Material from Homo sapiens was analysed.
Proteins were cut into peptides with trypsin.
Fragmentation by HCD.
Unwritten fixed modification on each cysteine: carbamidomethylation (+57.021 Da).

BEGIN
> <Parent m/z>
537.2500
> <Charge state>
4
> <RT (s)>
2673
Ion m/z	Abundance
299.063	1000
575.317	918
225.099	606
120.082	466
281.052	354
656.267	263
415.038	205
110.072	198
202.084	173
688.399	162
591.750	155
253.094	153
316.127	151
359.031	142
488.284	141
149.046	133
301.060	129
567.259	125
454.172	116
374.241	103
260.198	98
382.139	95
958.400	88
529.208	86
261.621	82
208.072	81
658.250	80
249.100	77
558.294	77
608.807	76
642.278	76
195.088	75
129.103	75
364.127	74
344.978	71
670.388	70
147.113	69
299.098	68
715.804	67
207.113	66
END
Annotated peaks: 575.32 y(5); 225.10 b(2); 120.08 F immonium; 656.27 b(11)^2; 110.07 H immonium; 202.08 int(SN); 688.40 y(6); 591.75 b(10)^2; 253.09 int(HD); 316.13 int(SNN); 488.28 y(4); 567.26 b(5); 454.17 b(4); 374.24 y(3); 260.20 y(2); 382.14 int(EHD); 529.21 int(FEHD); 558.29 y(5)-NH3; 608.81 y(10)^2; 129.10 y(1)-H2O; 364.13 int(EHD-H2O); 670.39 y(6)-H2O; 147.11 y(1)
Potential peptides:
1. SHNN(+0.98)LSFEHDEFLSNNLK, toss-up, 50%
2. SHN(+0.98)NLSFEHDEFLSNNLK, long shot, 35%
Observed mass: 2144.971 Da